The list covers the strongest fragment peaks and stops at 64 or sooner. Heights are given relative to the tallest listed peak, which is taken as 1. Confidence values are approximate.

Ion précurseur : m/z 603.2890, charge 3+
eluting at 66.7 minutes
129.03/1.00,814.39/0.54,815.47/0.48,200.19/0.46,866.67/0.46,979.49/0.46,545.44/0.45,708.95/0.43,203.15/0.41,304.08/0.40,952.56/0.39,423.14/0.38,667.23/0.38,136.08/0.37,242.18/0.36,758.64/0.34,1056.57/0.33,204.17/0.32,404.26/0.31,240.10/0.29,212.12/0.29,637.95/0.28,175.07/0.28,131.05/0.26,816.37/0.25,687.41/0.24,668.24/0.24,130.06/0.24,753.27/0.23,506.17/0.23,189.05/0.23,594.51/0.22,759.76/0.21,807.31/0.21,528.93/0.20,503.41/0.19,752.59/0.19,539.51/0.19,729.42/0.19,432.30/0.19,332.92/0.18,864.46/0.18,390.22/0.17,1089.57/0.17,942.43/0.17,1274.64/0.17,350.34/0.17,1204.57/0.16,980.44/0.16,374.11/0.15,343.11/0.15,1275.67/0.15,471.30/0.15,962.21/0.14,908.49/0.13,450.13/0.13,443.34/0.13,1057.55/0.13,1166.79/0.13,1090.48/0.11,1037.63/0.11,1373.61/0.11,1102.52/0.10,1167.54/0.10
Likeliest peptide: M[Oxidation]GVMVAFNKFEDFTR 0.50; MGVM[Oxidation]VAFNKFEDFTR 0.45
Organism: Xenopus laevis
Ions assigned for the leading candidate:
175.07,y1
212.12,y3++
304.08,b3
423.14,y3
506.17,a5
528.93,y8++
637.95,y10++
667.23,y5
687.41,y11++
753.27,y12++
814.39,y6
942.43,y7
1056.57,y8
1057.55,y8 isotope
1274.64,y10
1275.67,y10 isotope
1373.61,y11

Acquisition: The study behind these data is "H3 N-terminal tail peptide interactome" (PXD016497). The sample under study is from Xenopus laevis. Sample details: material: egg extract; extract: biotinylated H3.3 N-terminal tail peptide pull-down, streptavidin beads. Digest: trypsin. For these measurements the instrument was Orbitrap Fusion and fragmentation was done by HCD. Expect fragment mass errors of up to 0.5 m/z.